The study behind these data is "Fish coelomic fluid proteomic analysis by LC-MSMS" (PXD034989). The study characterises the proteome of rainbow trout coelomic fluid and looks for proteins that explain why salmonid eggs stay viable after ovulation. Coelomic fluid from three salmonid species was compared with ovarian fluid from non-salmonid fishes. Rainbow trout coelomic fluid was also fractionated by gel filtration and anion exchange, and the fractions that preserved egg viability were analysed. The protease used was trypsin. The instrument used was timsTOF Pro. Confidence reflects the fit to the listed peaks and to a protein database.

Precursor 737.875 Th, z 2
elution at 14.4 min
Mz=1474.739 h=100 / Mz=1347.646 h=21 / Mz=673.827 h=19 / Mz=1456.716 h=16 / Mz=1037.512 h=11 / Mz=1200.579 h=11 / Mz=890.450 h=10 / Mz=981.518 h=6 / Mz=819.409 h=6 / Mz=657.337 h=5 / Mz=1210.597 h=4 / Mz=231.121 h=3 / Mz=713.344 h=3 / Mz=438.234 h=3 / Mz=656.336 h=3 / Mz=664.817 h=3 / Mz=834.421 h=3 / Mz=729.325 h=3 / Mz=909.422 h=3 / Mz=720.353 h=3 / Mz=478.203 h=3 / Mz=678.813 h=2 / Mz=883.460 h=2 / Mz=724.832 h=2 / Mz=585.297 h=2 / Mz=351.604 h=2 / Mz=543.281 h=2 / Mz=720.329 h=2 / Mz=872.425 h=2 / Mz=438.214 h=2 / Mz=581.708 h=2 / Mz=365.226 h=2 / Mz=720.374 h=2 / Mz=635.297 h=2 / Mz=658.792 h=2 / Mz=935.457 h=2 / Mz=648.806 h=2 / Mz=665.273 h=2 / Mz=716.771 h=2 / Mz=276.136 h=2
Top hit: KHDNPQVAFYQK
Assignment confidence: 0.99
Lower-ranked matches: none found
PTMs: none
Chemical formula: C67H99N19O19
Intensity explained: 64%
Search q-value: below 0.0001
Neutral mass: 1473.735 Da
Peak annotations:
ion	m/z
y3	438.234
b4-NH3	478.203
y4	585.297
y5	656.336
b11^2	664.817
y11^2	673.827
b6	720.353
b7	819.409
b8-H2O	872.425
y7	883.460
b8	890.450
b9	1037.512
b10	1200.579
precursor	1474.739